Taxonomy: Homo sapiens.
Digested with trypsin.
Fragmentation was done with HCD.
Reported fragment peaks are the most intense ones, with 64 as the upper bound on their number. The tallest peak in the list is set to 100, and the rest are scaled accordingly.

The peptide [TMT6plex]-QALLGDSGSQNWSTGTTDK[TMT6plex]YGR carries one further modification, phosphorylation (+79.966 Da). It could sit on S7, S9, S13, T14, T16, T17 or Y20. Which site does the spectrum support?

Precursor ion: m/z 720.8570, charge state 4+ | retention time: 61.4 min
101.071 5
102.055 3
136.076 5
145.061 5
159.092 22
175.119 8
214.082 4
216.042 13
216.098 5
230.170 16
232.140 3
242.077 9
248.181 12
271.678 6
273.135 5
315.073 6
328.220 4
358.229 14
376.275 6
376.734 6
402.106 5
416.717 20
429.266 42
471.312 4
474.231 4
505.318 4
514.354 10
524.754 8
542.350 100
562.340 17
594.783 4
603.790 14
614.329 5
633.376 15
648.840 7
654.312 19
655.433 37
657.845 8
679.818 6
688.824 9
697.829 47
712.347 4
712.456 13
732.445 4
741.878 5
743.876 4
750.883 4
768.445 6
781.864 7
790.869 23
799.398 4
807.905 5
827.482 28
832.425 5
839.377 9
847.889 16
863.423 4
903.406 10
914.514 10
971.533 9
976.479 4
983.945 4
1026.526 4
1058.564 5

On the basis of y4++ at 416.717, y5++ at 474.231 and y4 at 832.425, the site that fits is Y20, not T17. The fragment evidence, y4++ at 416.717, y6++ at 524.754 and y4 at 832.425, agrees with Y20 but not with T16. The modification must be on Y20, not on T14, to fit y4++ at 416.717, y6++ at 524.754 and y8++ at 603.790. The modification is on Y20: [TMT6plex]-QALLGDSGSQNWSTGTTDK[TMT6plex]Y[Phospho]GR.

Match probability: 99%
Assigned peaks: y1 = 175.119, y2 = 232.140, y4 = 832.425, y4++ = 416.717, y5++ = 474.231, y6++ = 524.754, y8++ = 603.790, y9++ = 654.312, y10++ = 697.829, y11++ = 790.869, y12++ = 847.889, y15++ = 983.945, b1 = 358.229, b2 = 429.266, b3 = 542.350, b4 = 655.433, b5 = 712.456, b6 = 827.482, b7 = 914.514, b8 = 971.533, b9 = 1058.564, y8-H2O++ = 594.783, y10-H2O++ = 688.824, y11-H2O++ = 781.864, y12-NH3++ = 839.377, y13-NH3++ = 903.406, a3 = 514.354, internal SG = 145.061, internal SQ = 216.098, Imm-Q = 101.071, Imm-Y = 136.076, Imm-W = 159.092, Imm-Y(ph) = 216.042, whole tag = 230.170